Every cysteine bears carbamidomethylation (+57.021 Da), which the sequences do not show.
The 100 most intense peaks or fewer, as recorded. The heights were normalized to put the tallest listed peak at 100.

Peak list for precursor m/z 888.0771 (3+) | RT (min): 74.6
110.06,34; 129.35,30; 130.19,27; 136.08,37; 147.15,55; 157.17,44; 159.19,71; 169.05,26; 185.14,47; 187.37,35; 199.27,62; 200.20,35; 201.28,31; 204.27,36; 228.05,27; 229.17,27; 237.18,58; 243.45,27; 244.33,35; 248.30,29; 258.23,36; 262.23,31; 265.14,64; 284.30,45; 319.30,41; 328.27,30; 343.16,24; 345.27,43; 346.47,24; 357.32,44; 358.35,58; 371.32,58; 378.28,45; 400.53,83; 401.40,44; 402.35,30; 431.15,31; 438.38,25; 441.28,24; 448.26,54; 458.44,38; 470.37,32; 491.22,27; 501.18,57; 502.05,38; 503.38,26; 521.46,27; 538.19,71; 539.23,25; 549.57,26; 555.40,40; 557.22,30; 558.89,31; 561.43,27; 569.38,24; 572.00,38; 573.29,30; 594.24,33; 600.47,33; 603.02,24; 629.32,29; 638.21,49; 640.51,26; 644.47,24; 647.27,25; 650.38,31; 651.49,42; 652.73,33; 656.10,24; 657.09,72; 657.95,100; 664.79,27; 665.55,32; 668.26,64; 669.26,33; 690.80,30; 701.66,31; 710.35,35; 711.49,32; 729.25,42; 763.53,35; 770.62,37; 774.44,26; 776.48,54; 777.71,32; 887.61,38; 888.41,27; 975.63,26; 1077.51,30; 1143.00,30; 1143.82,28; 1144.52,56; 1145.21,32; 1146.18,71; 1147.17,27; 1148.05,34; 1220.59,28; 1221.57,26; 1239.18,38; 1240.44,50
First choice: SPWSMDEN[+0.9840]LMHISYEAGILENPK (weak) or SPWSMDENLMHISYEAGILENPK with an M+1 precursor (very weak)
Either deamidation, or the instrument picked a heavier isotope.
Precursor neutral mass: 2661.209 Da
Peak annotations under the best match: y1 at 147.15 | y2 at 244.33 | y3 at 358.35 | y5 at 600.47 | y7 at 770.62 | y11 at 1220.59 | y13^3+ at 491.22 | b2 at 185.14 | b3 at 371.32 | b11^2+ at 665.55 | b17^2+ at 975.63 | a2 at 157.17 | a3 at 343.16 | immonium H at 110.06 | immonium Y at 136.08 | immonium W at 159.19 | y11 M+1 at 1221.57

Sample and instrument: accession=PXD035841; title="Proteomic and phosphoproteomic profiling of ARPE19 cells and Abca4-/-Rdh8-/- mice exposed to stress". The study's record names Homo sapiens and Mus musculus. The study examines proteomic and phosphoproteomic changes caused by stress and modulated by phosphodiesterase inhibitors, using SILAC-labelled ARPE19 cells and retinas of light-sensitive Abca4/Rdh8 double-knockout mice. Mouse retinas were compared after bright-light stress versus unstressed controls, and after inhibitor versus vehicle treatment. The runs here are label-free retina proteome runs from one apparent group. The sample: genotype: Abca4-/-Rdh8-/- double knockout; material: retina. Peptides were produced with trypsin as the protease. Recorded with HCD fragmentation (instrument: Orbitrap Fusion Lumos). The fragment scans are low resolution (about ±0.5 m/z).